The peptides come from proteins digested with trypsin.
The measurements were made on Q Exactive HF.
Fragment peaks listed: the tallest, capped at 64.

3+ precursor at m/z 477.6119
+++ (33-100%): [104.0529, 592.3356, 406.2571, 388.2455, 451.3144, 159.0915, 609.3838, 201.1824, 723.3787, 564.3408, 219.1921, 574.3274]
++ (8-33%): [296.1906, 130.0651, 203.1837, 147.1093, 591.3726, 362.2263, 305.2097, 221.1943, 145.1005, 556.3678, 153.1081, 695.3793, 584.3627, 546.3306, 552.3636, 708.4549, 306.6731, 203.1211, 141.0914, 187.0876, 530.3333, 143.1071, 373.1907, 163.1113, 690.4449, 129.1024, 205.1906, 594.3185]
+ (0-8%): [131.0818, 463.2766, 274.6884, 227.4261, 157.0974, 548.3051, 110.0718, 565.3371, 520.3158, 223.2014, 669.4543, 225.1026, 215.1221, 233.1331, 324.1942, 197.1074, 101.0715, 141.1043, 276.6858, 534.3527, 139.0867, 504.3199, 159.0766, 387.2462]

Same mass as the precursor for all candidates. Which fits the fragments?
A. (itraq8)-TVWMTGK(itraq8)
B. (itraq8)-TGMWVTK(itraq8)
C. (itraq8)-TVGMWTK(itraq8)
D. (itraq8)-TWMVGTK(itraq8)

Answer: D
b and y ions matched to peaks: 3 for A, 6 for B, 4 for C and 8 for D.

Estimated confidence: almost certain, 99%
Fragment matches:
104.0529,imm M
592.3356,b2
406.2571,b1
451.3144,y1
159.0915,imm W
609.3838,y3
723.3787,b3
564.3408,a2
574.3274,b2-H2O
296.1906,y3-H2O++
591.3726,y3-H2O
305.2097,intact tag
695.3793,a3
552.3636,y2
708.4549,y4
690.4449,y4-H2O
129.1024,VG-CO internal
131.0818,GT-CO internal
157.0974,VG internal
276.6858,y2++
534.3527,y2-H2O
159.0766,GT internal